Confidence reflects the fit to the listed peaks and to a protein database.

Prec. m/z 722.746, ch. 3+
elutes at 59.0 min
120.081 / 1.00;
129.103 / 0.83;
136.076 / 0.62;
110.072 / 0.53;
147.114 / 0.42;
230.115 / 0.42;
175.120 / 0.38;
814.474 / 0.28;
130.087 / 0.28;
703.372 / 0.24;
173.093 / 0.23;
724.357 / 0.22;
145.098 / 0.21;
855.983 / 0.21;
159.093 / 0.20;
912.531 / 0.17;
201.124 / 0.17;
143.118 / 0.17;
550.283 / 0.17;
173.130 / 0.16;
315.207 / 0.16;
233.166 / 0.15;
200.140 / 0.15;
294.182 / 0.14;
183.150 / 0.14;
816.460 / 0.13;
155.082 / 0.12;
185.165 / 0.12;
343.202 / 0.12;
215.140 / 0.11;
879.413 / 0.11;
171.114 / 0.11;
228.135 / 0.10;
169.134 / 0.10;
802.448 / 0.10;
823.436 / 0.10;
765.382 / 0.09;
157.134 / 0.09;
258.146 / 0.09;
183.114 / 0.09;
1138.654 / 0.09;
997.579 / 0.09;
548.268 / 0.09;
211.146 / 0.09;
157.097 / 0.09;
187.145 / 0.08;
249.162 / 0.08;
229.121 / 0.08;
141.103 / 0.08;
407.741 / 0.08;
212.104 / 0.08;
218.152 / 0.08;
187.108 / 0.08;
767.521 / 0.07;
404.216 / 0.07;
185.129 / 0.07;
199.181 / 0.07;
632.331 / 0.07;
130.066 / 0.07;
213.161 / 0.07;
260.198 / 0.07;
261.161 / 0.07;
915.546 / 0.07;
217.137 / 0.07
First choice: TAGLIGLGRDPLSIVQQTAQK
Chance of being right: 90%
Modifications: none; Matched intensity: 33%; Cleavages seen: 7 of 20; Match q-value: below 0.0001; Residues whose order the peaks leave open: T1-A2, G6-I14, Q16-Q20
Identified fragments:
mz,ion
147.114,y(1)
703.372,y(6)
802.448,y(7)
855.983,y(16)++
912.531,y(17)++
997.579,y(19)++
173.093,b(2)
230.115,b(3)
343.202,b(4)
129.103,y(1)-H2O
130.087,y(1)-NH3
258.146,y(2)-NH3
155.082,b(2)-H2O
212.104,b(3)-H2O
145.098,a(2)
228.135,internal-GLG

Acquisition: Digestion enzyme: trypsin. The technique used to fragment the peptides was HCD.